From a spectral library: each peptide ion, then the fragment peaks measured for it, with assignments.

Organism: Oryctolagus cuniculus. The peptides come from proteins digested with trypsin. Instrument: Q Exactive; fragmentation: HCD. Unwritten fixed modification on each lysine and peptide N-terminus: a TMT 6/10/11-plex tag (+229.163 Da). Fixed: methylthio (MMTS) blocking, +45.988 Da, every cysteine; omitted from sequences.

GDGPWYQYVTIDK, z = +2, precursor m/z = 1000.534
113.185	12	?
132.161	12	?
136.076	22	Imm-Y
148.231	12	?
223.397	15	?
230.170	100	intact tag
230.780	15	?
283.598	14	?
283.789	17	?
312.899	16	?
376.275	72	y1
402.217	76	b2
459.238	31	b3
491.302	31	y2
527.344	16	?
569.830	15	?
647.591	14	?
705.432	25	y4
714.376	40	y9-NH3++
738.443	20	?
742.373	25	b5
916.501	20	?
1033.488	24	b7
1036.912	15	?
1767.201	17	?
1843.917	20	?
Estimated probability: 0.99

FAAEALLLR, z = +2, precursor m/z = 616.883
104.053	10	?
105.545	8	?
110.071	37	?
115.087	10	?
116.071	11	?
120.081	25	Imm-F
145.324	10	?
166.061	10	?
175.119	100	y1
188.160	9	?
199.180	13	internal-LL-CO
203.117	10	?
227.175	10	internal-LL
229.151	11	?
230.170	57	intact tag
251.151	21	?
271.175	16	y2-NH3
331.217	11	?
349.243	12	a1
377.238	20	b1
433.162	10	?
519.311	11	b3
531.260	13	?
539.316	11	?
585.408	18	y5
630.681	10	?
648.354	32	b4
719.392	46	b5
785.481	14	y7
832.474	39	b6
856.525	15	y8
1003.591	12	?
1075.627	36	?
1078.636	25	?
1162.016	10	?
1171.235	10	?
Estimated probability: 0.99

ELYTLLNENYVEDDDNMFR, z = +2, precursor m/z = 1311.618
108.462	9	?
136.076	18	Imm-Y
157.650	10	?
173.149	12	?
175.119	26	y1
227.461	9	?
228.986	10	?
230.170	86	intact tag
231.962	9	?
247.687	10	?
300.603	10	?
310.630	11	?
331.217	25	a1
344.213	100	?
359.213	83	b1
376.274	39	?
429.302	35	?
444.301	18	a2
457.297	41	?
472.296	39	b2
481.582	10	?
544.899	10	?
567.269	51	y4
593.265	10	?
603.784	10	?
635.359	51	b3
645.475	11	?
654.039	10	?
682.296	28	y5
736.405	47	b4
797.322	19	y6
850.496	19	?
912.349	12	y7
934.489	11	?
1023.564	11	?
1096.550	13	?
1236.191	10	?
1417.562	11	y11
1445.588	11	?
1487.747	13	?
2000.109	12	?
Estimated probability: 0.99

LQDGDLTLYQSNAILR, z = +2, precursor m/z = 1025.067
112.087	17	Imm-R-NH3
136.076	20	Imm-Y
149.946	18	?
175.119	41	y1
192.553	16	?
228.649	21	?
230.170	100	intact tag
288.203	18	y2
296.810	14	?
298.107	15	?
315.259	36	a1
343.254	26	b1
386.395	17	?
388.580	15	?
405.781	16	?
406.390	18	?
425.698	15	?
447.201	17	?
471.311	20	b2
485.154	19	?
510.834	18	?
534.294	21	?
549.936	15	?
578.541	14	?
586.339	46	b3
589.615	18	?
589.833	18	y10++
643.200	19	?
758.386	42	b5
819.381	19	?
846.015	18	?
886.544	19	?
967.824	19	?
972.514	23	b7
1291.726	41	y11
1457.415	16	?
1819.958	22	?
1956.778	21	?
2018.168	24	?
Estimated probability: 0.99